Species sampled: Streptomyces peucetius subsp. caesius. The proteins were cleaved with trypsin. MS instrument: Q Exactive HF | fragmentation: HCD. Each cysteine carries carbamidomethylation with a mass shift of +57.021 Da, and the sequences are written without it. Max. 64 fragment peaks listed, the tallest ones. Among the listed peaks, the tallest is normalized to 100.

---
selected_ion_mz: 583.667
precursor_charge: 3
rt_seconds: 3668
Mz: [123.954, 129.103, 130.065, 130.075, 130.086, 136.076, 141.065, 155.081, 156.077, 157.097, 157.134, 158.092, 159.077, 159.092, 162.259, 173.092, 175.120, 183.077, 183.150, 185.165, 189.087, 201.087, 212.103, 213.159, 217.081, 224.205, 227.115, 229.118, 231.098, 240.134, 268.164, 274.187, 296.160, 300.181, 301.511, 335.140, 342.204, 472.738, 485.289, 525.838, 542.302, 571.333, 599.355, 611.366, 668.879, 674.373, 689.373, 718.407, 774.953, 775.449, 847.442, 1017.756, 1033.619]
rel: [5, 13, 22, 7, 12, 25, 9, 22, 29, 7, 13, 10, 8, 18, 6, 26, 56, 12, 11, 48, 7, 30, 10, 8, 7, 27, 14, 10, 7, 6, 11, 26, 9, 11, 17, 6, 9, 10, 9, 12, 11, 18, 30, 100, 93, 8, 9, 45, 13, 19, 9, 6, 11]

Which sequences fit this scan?
EALVDGNPIRIPWIR, probability 99%

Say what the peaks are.
mz,ion
611.366,y10(2+)
668.879,y11(2+)
175.120,y1
185.165,int. LV-CO
718.407,y12(2+)
201.087,b2
173.092,a2
775.449,y13(2+) 13C
571.333,y4
159.092,W immonium
774.953,y13(2+)
183.077,b2-H2O
525.838,y8(2+)
1033.619,y8-NH3
212.103,int. NP
158.092,y1-NH3
296.160,b3-H2O
213.159,int. LV

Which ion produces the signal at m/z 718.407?
It is y12(2+) at m/z 718.407: the last 12 residues (VDGNPIRIPWIR), charge 2+.

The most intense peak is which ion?
m/z 611.366, ion y10(2+), the last 10 residues (GNPIRIPWIR), charge 2+.

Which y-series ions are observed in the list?
y1, y4, y8, y10, y11, y12 and y13.

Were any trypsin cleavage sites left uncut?
n = 1; after R10.